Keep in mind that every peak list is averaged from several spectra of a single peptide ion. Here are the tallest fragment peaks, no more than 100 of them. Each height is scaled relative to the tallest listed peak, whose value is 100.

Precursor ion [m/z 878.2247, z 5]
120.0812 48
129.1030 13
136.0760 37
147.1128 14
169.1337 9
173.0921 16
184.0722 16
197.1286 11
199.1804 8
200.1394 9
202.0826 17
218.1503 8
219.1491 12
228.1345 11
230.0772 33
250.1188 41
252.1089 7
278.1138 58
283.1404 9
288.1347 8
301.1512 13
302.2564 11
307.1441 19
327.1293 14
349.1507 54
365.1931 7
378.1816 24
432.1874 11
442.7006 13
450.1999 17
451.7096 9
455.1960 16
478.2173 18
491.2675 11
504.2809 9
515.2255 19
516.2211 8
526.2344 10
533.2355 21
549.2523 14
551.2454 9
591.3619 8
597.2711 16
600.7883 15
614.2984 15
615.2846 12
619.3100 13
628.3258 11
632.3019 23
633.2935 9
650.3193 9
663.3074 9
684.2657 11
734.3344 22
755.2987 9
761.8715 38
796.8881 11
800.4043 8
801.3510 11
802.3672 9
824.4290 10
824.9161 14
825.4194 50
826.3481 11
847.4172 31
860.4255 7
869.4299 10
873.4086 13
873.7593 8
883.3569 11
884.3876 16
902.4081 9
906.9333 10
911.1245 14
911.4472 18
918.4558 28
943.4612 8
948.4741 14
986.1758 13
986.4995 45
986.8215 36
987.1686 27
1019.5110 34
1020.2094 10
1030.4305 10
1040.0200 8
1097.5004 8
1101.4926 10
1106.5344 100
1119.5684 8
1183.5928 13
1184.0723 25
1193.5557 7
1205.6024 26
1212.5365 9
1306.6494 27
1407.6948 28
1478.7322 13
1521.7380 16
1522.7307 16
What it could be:
  NDPPMEAAGFTAQVIILN(deam)HPGQ(deam)ISAGYAPVLDC(cam)HTAHIAC(cam)K	0.55
  NDPPMEAAGFTAQ(deam)VIILN(deam)HPGQISAGYAPVLDC(cam)HTAHIAC(cam)K	0.40
The peaks do not settle the modification site.
Ions assigned (first sequence): 120.0812: imm F, 129.1030: y1-18, 136.0760: imm Y, 147.1128: y1, 202.0826: a2, 230.0772: b2, 283.1404: TAQ-18 internal, 301.1512: TAQ internal, 307.1441: y2, 327.1293: b3, 378.1816: y3, 455.1960: PPME internal, 491.2675: y4, 526.2344: PPMEA internal, 549.2523: y9^2, 597.2711: PPMEAA internal, 628.3258: y5, 663.3074: y11^2, 684.2657: b6, 755.2987: b7, 796.8881: y14^2, 800.4043: y7, 826.3481: b8, 869.4299: y15-18^2, 873.7593: y24^3, 883.3569: b9, 906.9333: y16^2, 911.4472: y25^3, 986.8215: y27^3, 987.1686: y27^3+i, 1030.4305: b10, 1097.5004: y9, 1184.0723: y22^2, 1212.5365: y10, 1521.7380: y13, 1522.7307: b30-18^2

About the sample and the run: The sample is from Escherichia coli. How were the ions fragmented? By HCD.